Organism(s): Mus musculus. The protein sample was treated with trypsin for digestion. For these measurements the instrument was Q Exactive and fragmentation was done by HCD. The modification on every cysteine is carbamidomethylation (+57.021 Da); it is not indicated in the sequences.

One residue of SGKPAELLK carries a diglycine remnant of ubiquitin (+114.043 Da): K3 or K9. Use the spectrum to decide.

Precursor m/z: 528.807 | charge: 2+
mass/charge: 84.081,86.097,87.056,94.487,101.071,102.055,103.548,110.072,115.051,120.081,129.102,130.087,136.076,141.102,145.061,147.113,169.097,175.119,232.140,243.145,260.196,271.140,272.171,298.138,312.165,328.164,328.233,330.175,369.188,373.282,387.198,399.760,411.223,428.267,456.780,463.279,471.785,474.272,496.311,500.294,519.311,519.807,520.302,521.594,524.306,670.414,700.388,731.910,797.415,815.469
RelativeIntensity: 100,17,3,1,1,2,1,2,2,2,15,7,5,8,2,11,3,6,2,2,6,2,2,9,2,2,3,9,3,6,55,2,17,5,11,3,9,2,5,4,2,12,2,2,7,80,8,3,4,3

The modification lies on K3, hence SGK[+114.0429]PAELLK. A modification at K3 accounts for y1 at 147.113, b3 at 387.198 and y6 at 670.414, whereas one at K9 does not.

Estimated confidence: 99%
Peak labels: 84.081 [Imm-K-NH3], 670.414 [y6], 387.198 [b3], 86.097 [Imm-L/I], 411.223 [internal PAEL], 129.102 [y1-H2O], 456.780 [y7++], 147.113 [y1], 298.138 [internal PAE], 141.102 [internal PA-CO], 524.306 [internal PAELL], 130.087 [y1-NH3], 373.282 [y3], 260.196 [y2], 797.415 [b7], 169.097 [internal PA], 369.188 [b3-H2O], 145.061 [b2], 102.055 [Imm-E]